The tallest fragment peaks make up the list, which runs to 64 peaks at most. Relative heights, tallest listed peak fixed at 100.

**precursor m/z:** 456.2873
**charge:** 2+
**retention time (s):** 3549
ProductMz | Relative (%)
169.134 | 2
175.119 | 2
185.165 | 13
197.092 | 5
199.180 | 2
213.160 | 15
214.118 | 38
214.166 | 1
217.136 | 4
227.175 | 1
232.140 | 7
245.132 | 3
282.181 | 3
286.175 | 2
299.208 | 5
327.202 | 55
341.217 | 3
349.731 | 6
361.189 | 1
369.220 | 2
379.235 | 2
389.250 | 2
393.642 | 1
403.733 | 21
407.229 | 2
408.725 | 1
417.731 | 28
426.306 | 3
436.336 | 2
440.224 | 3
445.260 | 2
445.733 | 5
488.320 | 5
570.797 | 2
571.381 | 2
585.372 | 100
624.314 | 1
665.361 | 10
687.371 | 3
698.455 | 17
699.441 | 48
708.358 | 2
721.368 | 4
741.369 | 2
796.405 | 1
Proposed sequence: VNIPVTIR
Estimated confidence: very high
Could also be: none
Molecular formula: C41H74N12O11; Calculated monoisotopic mass: 910.5600 Da; Precursor mass error: +0.1 ppm; Matched intensity: 55%; Measured neutral mass: 910.560 Da
Identified fragments: 175.119 -> y1; 389.250 -> y3; 488.320 -> y4; 585.372 -> y5; 698.455 -> y6; 349.731 -> y6²⁺; 214.118 -> b2; 327.202 -> b3; 341.217 -> y6-NH3²⁺; 197.092 -> b2-NH3; 407.229 -> b4-NH3; 299.208 -> a3

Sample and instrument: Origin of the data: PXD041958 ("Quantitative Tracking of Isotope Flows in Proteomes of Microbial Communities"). Experimental condition: organism: acid mine drainage microbial community; material: biofilm; time: time point 0; setting: laboratory bioreactor, 40 °C, aerobic. Digestion: trypsin. The mass spectrometer used was LTQ Orbitrap Velos, with CID as the fragmentation method.